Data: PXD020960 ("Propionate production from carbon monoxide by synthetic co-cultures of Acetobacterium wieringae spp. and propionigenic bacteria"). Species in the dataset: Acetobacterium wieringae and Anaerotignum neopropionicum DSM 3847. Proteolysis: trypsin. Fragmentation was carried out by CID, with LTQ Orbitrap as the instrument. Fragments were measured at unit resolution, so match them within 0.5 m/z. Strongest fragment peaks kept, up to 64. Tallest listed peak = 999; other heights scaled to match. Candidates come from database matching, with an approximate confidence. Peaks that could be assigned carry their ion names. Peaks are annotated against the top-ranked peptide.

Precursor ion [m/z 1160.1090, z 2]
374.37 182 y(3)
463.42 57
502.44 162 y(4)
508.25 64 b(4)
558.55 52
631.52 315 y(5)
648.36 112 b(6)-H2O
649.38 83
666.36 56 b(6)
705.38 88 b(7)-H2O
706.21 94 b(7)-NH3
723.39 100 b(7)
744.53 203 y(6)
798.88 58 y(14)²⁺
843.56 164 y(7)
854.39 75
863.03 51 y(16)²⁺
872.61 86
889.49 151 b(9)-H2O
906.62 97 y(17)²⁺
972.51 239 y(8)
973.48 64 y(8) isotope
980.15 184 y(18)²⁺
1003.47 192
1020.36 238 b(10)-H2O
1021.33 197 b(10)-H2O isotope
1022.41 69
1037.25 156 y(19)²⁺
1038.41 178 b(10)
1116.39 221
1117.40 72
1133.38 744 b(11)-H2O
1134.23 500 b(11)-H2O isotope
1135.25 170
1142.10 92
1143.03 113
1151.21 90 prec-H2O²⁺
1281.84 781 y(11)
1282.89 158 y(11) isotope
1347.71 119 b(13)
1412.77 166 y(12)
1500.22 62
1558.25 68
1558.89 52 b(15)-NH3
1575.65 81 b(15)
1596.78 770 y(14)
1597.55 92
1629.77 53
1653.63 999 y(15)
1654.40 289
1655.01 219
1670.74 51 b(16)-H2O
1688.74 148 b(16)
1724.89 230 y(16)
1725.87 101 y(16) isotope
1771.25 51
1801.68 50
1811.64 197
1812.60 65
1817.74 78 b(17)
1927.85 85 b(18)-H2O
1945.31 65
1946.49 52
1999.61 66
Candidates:
#1 VFNFSAGPSMLPVEVLEQAQR - 0.90
Calculated mass: 2318.1729 Da; Explained intensity: 76%; Backbone bonds with an ion: 14 of 20; Protein match: Phosphoserine aminotransferase (serC, A0A136WHW9); Taxon: Anaerotignum neopropionicum; Neutral mass: 2318.203 Da; Order taken from the database: V1-F2, P8-S9, L11-V13, A19-R21